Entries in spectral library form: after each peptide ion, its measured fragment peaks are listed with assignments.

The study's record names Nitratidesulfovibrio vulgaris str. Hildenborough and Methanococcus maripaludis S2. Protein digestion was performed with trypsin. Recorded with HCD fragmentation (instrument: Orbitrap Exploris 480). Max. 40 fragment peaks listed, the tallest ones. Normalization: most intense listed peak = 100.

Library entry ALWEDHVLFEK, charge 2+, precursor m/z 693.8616
102.056 7 = immonium E
120.081 11 = immonium F
129.103 23 = y1-H2O
130.087 18 = y1-NH3
147.113 36 = y1
157.134 68 = a2
159.092 100 = immonium W
185.129 24 = b2
240.136 7
258.146 16 = y2-H2O
276.156 19 = y2
316.131 7 = internal WE
371.210 11 = b3
423.225 31 = y3
431.156 8 = internal WED
481.205 8 = internal EDHV
536.311 31 = y4
568.218 8 = internal WEDH
593.286 46 = y9-NH3²⁺
601.798 91 = y9²⁺
635.381 17 = y5
639.291 7
658.342 31 = y10²⁺
667.286 15
741.365 10
752.341 18 = b6
772.439 28 = y6
780.373 16
851.409 30 = b7
870.400 9
887.467 45 = y7
888.458 11
927.446 11
964.493 21 = b8
998.495 10 = y8-H2O
1016.509 67 = y8
1056.485 17
1111.563 11 = b9
1202.591 69 = y9
1240.598 9 = b10
Confidence in the match: confident

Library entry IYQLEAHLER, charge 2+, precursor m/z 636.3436
101.071 28 = immonium Q
110.072 5 = immonium H
129.103 6
136.076 41 = immonium Y
175.120 14 = y1
181.097 7
214.156 5
249.161 59 = a2
277.156 25 = b2
292.130 23 = internal YQ
304.164 7 = y2
325.192 7
405.215 34 = b3
417.246 12 = y3
434.241 9 = y7²⁺
472.256 9
489.264 35 = y8-H2O²⁺
489.757 45 = y8-NH3²⁺
498.269 17 = y8²⁺
534.263 4
552.327 10
554.307 25 = y4
562.282 13
579.801 39 = y9²⁺
619.327 5
625.344 50 = y5
718.388 7
720.457 5
748.449 22
754.387 80 = y6
861.535 9
867.472 100 = y7
943.504 13
944.507 13
962.587 5
963.595 5
977.520 9 = y8-H2O
978.506 22 = y8-NH3
995.531 89 = y8
1158.599 22 = y9
Confidence in the match: confident

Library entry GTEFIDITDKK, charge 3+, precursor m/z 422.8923
102.055 25 = immonium E
110.072 27
113.071 28
120.081 91 = immonium F
129.103 88 = y1-H2O
130.087 15 = y1-NH3
131.082 45 = a2
136.076 24
141.066 22 = b2-H2O
147.113 31 = y1
159.076 26 = b2
187.146 15
201.124 12 = internal ID-CO
203.104 13
229.119 19 = internal ID
233.165 34
244.131 12 = internal DK
249.125 30 = internal EF-CO
270.110 19 = b3-H2O
275.210 46 = y2
277.120 18 = internal EF
333.125 12
360.195 12 = y6²⁺
390.236 15 = y3
413.733 19
414.232 21
416.744 22 = y7²⁺
487.213 12
490.279 22 = y8²⁺
491.283 64 = y4
492.271 15
496.278 22
529.961 16
545.793 36 = y9-H2O²⁺
604.369 32 = y5
631.381 22
645.284 12 = b6-H2O
698.356 15
719.394 100 = y6
832.478 34 = y7
Confidence in the match: confident